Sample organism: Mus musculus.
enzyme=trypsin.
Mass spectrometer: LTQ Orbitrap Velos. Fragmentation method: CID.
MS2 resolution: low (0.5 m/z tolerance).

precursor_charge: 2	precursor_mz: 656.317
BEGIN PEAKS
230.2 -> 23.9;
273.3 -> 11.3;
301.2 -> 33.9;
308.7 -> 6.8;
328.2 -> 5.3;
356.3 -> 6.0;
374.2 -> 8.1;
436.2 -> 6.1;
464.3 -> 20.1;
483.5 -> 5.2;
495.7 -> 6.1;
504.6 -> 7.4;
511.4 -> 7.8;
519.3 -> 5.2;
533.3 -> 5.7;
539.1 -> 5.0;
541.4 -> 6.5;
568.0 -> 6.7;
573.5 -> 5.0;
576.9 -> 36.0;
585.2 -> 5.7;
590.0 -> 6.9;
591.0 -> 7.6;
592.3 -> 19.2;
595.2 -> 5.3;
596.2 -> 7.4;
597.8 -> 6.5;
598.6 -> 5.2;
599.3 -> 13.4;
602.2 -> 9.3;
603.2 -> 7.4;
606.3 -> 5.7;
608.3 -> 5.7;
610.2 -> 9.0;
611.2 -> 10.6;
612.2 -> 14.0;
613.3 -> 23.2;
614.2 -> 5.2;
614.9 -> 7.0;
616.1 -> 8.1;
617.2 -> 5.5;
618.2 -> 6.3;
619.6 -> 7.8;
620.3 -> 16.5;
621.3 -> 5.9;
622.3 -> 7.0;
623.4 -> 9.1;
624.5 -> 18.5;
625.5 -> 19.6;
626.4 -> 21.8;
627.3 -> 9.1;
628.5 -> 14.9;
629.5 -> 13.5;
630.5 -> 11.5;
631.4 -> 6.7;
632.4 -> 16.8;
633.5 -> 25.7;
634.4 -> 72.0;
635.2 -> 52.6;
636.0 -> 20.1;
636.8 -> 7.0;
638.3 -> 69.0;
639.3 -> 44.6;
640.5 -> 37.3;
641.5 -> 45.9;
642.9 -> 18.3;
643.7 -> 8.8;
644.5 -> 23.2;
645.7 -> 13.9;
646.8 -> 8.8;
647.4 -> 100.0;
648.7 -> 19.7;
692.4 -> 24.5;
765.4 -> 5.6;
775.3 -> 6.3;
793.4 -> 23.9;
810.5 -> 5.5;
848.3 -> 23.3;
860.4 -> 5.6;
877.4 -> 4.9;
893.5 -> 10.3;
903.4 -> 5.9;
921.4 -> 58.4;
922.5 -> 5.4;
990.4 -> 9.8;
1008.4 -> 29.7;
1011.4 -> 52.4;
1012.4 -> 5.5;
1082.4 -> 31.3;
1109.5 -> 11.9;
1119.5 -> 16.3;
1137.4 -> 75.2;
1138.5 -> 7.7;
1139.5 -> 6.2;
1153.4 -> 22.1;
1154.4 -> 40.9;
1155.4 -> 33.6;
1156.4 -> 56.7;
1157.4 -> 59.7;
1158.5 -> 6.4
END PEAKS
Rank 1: [TMT6plex]-AYC[Nethylmaleimide]TQSER
Confidence: 0.99
Mods: a TMT 6/10/11-plex tag on the N-terminus and N-ethylmaleimide on C3; Chemical formula: C52[13C]4H87N14[15N]O19S; Calculated monoisotopic mass: 1310.6128 Da; Explained intensity: 32%; Bonds covered: 7 of 7; From protein: GDH/6PGL endoplasmic bifunctional protein (H6pd, Q8CFX1); Residues: 374-381; Measured neutral mass: 1310.619 Da
Matched peaks:
273.3 → a1
301.2 → b1
374.2 → y3-NH3
436.2 → a2
464.3 → b2
519.3 → y4
602.2 → y5-H2O
620.3 → y5
621.3 → y5 iso1
647.4 → precursor-H2O²⁺
692.4 → b3
765.4 → a4
793.4 → b4
848.3 → y6
903.4 → b5-H2O
921.4 → b5
922.5 → b5 iso1
990.4 → b6-H2O
1008.4 → b6
1011.4 → y7
1012.4 → y7 iso1
1109.5 → a7
1119.5 → b7-H2O
1137.4 → b7
1138.5 → b7 iso1